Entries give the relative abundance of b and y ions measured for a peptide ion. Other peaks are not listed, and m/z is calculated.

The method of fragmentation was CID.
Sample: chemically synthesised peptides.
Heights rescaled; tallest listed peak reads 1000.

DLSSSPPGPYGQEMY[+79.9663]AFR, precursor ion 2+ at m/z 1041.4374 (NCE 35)
• 636.254 — 20 (y4)
• 699.781 — 10 (y11(2+))
• 741.341 — 10 (b8)
• 748.307 — 40 (y12(2+))
• 767.295 — 20 (y5)
• 796.834 — 1000 (y13(2+))
• 840.350 — 130 (y14(2+))
• 883.866 — 60 (y15(2+))
• 896.337 — 10 (y6)
• 927.382 — 80 (y16(2+))
• 983.924 — 30 (y17(2+))
• 1001.457 — 50 (b10)
• 1024.396 — 30 (y7)
• 1081.417 — 50 (y8)
• 1186.537 — 20 (b12)
• 1315.580 — 10 (b13)
• 1341.533 — 50 (y10)
• 1398.555 — 30 (y11)
• 1446.621 — 10 (b14)
• 1495.608 — 70 (y12)
• 1592.660 — 90 (y13)
• 1689.650 — 10 (b15)
• 1907.756 — 10 (b17)

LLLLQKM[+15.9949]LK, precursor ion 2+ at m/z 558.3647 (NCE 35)
• 227.175 — 250 (b2)
• 260.197 — 30 (y2)
• 332.197 — 20 (y5(2+))
• 340.259 — 80 (b3)
• 355.252 — 50 (b6(2+))
• 388.739 — 90 (y6(2+))
• 407.232 — 110 (y3)
• 428.770 — 20 (b7(2+))
• 445.281 — 1000 (y7(2+))
• 453.344 — 40 (b4)
• 485.312 — 30 (b8(2+))
• 501.823 — 430 (y8(2+))
• 535.327 — 100 (y4)
• 581.402 — 10 (b5)
• 663.386 — 90 (y5)
• 709.497 — 30 (b6)
• 776.470 — 100 (y6)
• 856.532 — 30 (b7)
• 889.554 — 90 (y7)
• 969.617 — 40 (b8)

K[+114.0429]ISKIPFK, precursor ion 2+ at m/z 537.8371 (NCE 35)
• 294.181 — 110 (y2)
• 356.229 — 220 (b2)
• 391.234 — 1000 (y3)
• 443.261 — 110 (b3)
• 464.784 — 60 (b7(2+))
• 504.318 — 140 (y4)
• 571.356 — 120 (b4)
• 632.413 — 80 (y5)
• 684.440 — 730 (b5)
• 719.445 — 830 (y6)
• 781.493 — 50 (b6)
• 832.529 — 70 (y7)
• 928.561 — 280 (b7)

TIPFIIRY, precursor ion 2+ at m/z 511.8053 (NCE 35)
• 182.081 — 20 (y1)
• 215.139 — 80 (b2)
• 404.739 — 1000 (y6(2+))
• 421.268 — 30 (b7(2+))
• 808.472 — 270 (y6)
• 841.529 — 40 (b7)

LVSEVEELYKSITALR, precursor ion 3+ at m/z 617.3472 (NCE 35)
• 213.160 — 30 (b2)
• 460.288 — 50 (y4)
• 573.372 — 20 (y5)
• 595.819 — 20 (b10(2+))
• 597.348 — 20 (y10(2+))
• 660.404 — 30 (y6)
• 661.869 — 30 (y11(2+))
• 695.877 — 10 (b12(2+))
• 711.404 — 50 (y12(2+))
• 775.925 — 40 (y13(2+))
• 819.441 — 1000 (y14(2+))
• 868.975 — 30 (y15(2+))
• 1062.535 — 10 (b9)

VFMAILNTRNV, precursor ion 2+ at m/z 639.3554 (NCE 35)
• 232.129 — 80 (y2)
• 247.144 — 40 (b2)
• 302.164 — 10 (y5(2+))
• 378.185 — 60 (b3)
• 388.230 — 110 (y3)
• 415.248 — 30 (y7(2+))
• 449.222 — 130 (b4)
• 450.767 — 30 (y8(2+))
• 489.278 — 130 (y4)
• 516.287 — 150 (y9(2+))
• 523.794 — 200 (b9(2+))
• 562.306 — 380 (b5)
• 580.816 — 1000 (b10(2+))
• 589.821 — 250 (y10(2+))
• 603.321 — 430 (y5)
• 675.390 — 240 (b6)
• 716.405 — 360 (y6)
• 789.433 — 90 (b7)
• 829.489 — 140 (y7)
• 890.480 — 60 (b8)
• 900.526 — 90 (y8)
• 1031.567 — 100 (y9)
• 1046.582 — 420 (b9)
• 1160.625 — 30 (b10)

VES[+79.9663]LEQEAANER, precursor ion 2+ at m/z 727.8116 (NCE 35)
• 229.118 — 80 (b2)
• 304.162 — 180 (y2)
• 396.117 — 70 (b3)
• 409.194 — 30 (y7(2+))
• 418.204 — 610 (y3)
• 473.715 — 10 (y8(2+))
• 489.242 — 810 (y4)
• 509.201 — 20 (b4)
• 560.279 — 1000 (y5)
• 613.756 — 70 (y10(2+))
• 638.243 — 240 (b5)
• 678.277 — 20 (y11(2+))
• 689.321 — 620 (y6)
• 766.302 — 110 (b6)
• 817.380 — 850 (y7)
• 895.344 — 140 (b7)
• 946.422 — 660 (y8)
• 966.382 — 150 (b8)
• 1037.419 — 120 (b9)
• 1059.506 — 110 (y9)
• 1151.462 — 100 (b10)
• 1226.505 — 180 (y10)
• 1280.504 — 70 (b11)

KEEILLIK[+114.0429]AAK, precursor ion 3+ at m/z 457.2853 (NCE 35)
• 147.113 — 90 (y1)
• 218.150 — 140 (y2)
• 258.145 — 40 (b2)
• 266.166 — 60 (y4(2+))
• 289.187 — 340 (y3)
• 307.181 — 30 (b5(2+))
• 322.708 — 490 (y5(2+))
• 363.723 — 110 (b6(2+))
• 379.250 — 430 (y6(2+))
• 387.187 — 30 (b3)
• 420.265 — 100 (b7(2+))
• 435.792 — 80 (y7(2+))
• 492.334 — 20 (y8(2+))
• 500.271 — 230 (b4)
• 531.325 — 1000 (y4)
• 541.334 — 160 (b8(2+))
• 556.856 — 40 (y9(2+))
• 576.853 — 110 (b9(2+))
• 612.372 — 190 (b10(2+))
• 613.356 — 900 (b5)
• 621.377 — 160 (y10(2+))
• 644.409 — 590 (y5)
• 726.440 — 740 (b6)
• 757.493 — 180 (y6)
• 839.524 — 340 (b7)

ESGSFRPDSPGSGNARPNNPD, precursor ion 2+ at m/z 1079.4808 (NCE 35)
• 556.236 — 20 (y5)
• 664.305 — 50 (b6)
• 712.337 — 10 (y6)
• 747.832 — 60 (y15(2+))
• 783.374 — 20 (y7)
• 801.866 — 60 (b16(2+))
• 876.385 — 980 (b8)
• 897.417 — 10 (y8)
• 899.417 — 20 (y17(2+))
• 907.414 — 30 (b18(2+))
• 942.933 — 10 (y18(2+))
• 954.439 — 20 (y9)
• 963.417 — 50 (b9)
• 964.436 — 110 (b19(2+))
• 971.444 — 50 (y19(2+))
• 1012.962 — 120 (b20(2+))
• 1014.960 — 240 (y20(2+))
• 1098.492 — 110 (y11)
• 1195.545 — 100 (y12)
• 1282.577 — 1000 (y13)
• 1494.657 — 90 (y15)

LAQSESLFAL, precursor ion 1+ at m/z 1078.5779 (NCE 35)
• 529.262 — 40 (b5)
• 616.294 — 50 (b6)
• 679.366 — 20 (y6)
• 729.378 — 180 (b7)
• 766.398 — 40 (y7)
• 876.446 — 530 (b8)
• 894.457 — 70 (y8)
• 947.483 — 1000 (b9)
• 965.494 — 70 (y9)

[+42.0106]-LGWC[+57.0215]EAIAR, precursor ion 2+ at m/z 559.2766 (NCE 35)
• 175.119 — 100 (y1)
• 213.123 — 10 (b2)
• 215.642 — 30 (y4(2+))
• 246.156 — 220 (y2)
• 359.240 — 130 (y3)
• 360.179 — 40 (y6(2+))
• 399.203 — 270 (b3)
• 430.277 — 120 (y4)
• 453.219 — 150 (y7(2+))
• 481.729 — 1000 (y8(2+))
• 688.276 — 100 (b5)
• 719.350 — 680 (y6)
• 759.313 — 160 (b6)
• 872.397 — 270 (b7)
• 905.430 — 10 (y7)
• 943.434 — 130 (b8)
• 962.451 — 70 (y8)

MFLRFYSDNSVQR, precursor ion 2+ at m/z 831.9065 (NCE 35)
• 279.116 — 30 (b2)
• 303.178 — 10 (y2)
• 392.200 — 20 (b3)
• 402.246 — 20 (y3)
• 429.720 — 20 (b6(2+))
• 484.725 — 20 (y8(2+))
• 489.278 — 30 (y4)
• 548.301 — 80 (b4)
• 587.771 — 30 (b9(2+))
• 603.321 — 930 (y5)
• 631.287 — 20 (b10(2+))
• 636.310 — 50 (y10(2+))
• 680.821 — 20 (b11(2+))
• 692.852 — 40 (y11(2+))
• 695.370 — 40 (b5)
• 718.348 — 80 (y6)
• 744.851 — 20 (b12(2+))
• 766.386 — 20 (y12(2+))
• 805.380 — 140 (y7)
• 858.433 — 50 (b6)
• 945.465 — 40 (b7)
• 968.443 — 130 (y8)
• 1060.492 — 1000 (b8)
• 1115.512 — 230 (y9)
• 1174.535 — 40 (b9)
• 1261.567 — 40 (b10)
• 1360.635 — 110 (b11)
• 1488.694 — 150 (b12)